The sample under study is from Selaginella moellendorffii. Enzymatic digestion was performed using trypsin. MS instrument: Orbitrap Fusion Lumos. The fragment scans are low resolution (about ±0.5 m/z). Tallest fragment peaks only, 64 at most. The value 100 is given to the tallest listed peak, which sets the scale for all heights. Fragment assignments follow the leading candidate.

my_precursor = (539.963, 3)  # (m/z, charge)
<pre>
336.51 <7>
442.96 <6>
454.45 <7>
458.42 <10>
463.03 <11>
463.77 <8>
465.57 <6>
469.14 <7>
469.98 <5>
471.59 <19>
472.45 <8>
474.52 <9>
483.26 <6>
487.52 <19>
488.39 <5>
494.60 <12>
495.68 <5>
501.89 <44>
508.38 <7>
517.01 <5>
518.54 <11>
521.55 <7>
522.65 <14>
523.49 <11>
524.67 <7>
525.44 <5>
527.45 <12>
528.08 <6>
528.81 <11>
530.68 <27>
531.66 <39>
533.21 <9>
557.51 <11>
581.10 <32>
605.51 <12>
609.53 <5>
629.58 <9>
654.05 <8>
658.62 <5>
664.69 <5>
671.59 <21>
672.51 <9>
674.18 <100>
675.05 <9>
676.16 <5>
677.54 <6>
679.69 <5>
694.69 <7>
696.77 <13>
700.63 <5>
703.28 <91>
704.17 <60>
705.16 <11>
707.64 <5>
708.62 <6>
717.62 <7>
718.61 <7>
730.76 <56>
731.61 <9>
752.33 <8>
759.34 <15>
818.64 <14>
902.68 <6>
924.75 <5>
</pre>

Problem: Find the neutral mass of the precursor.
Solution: First m/z − 1.00728, then × 3: 1616.867 Da.

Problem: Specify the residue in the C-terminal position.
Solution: Lysine, i.e. K.

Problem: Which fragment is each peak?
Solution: b4 at 458.42, y9++ at 463.03, b9++ at 474.52, y10++ at 531.66, b5 at 557.51, y11++ at 581.10, y6 at 671.59, y12++ at 674.18, b6 at 694.69, y13++ at 730.76, y14++ at 759.34, y9 at 924.75

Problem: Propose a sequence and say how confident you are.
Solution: TGLWVHPGVPEAVQK, 98%